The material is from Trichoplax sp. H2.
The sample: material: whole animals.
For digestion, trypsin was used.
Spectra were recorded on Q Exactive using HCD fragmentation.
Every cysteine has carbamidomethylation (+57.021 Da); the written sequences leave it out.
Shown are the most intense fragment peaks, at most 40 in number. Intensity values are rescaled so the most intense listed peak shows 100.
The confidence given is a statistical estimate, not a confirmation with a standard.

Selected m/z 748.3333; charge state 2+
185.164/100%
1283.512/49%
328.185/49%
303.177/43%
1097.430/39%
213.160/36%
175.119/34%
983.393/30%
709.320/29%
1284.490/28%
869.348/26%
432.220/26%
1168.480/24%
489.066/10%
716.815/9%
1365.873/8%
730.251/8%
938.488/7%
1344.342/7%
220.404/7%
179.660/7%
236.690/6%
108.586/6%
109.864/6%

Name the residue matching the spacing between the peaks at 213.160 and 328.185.
Difference 115.025, in line with aspartate (D) (residue mass 115.027).

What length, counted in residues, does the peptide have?
The peptide is 12 residues long.

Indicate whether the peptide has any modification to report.
The answer is no.

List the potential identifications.
- VLDANNCNYEQR (prob. 99%)

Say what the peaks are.
y1+ 175.12
y2+ 303.18
y3+ 432.22
y5+ 709.32
y6+ 869.35
y7+ 983.39
y8+ 1097.43
y9+ 1168.48
y10+ 1283.51
b2+ 213.16
b3+ 328.19
a2+ 185.16

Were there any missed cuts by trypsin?
There are none.

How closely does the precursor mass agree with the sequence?
The calculated m/z equals 748.3333; accordingly, the error equals -0.1 ppm.

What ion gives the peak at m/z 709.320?
The peak at m/z 709.320 is y5+: the last 5 residues (NYEQR), charge 1+.

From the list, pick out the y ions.
y1, y2, y3, y5, y6, y7, y8, y9 and y10.